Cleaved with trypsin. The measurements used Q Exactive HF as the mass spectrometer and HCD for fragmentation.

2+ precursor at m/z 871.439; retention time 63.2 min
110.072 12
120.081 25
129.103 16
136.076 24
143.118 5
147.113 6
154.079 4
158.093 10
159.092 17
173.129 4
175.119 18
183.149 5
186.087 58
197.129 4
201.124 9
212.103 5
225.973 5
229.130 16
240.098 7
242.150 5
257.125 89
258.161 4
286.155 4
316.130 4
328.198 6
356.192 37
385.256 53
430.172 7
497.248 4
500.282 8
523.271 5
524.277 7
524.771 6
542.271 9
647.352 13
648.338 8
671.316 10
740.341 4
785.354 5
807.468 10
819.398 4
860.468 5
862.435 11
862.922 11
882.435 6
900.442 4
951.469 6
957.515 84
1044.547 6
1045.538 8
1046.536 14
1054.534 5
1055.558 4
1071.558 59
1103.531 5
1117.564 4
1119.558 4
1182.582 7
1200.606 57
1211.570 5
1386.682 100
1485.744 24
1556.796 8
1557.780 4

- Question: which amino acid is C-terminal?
  It is arginine (R).

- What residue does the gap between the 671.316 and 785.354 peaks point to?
  Gap: 114.038 | Match: asparagine (N) | Residue mass: 114.043

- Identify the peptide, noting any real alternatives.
    NAAVWENPNVFDPLR (0.99)

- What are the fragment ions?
  1386.682  y11
257.125  b3
957.515  y8
1071.558  y9
186.087  b2
1200.606  y10
385.256  y3
356.192  b4
120.081  immonium F
1485.744  y12
175.119  y1
159.092  immonium W
229.130  a3
647.352  y5
862.922  precursor-NH3^2
862.435  precursor-H2O^2
158.093  a2
671.316  b6
542.271  b5
1556.796  y13
500.282  y4
1182.582  y10-H2O
240.098  b3-NH3
430.172  internal-WEN
328.198  a4
1054.534  y9-NH3
785.354  b7
860.468  y7
242.150  internal-AAV
212.103  internal-NP
316.130  internal-WE
286.155  internal-VW
258.161  internal-VW-CO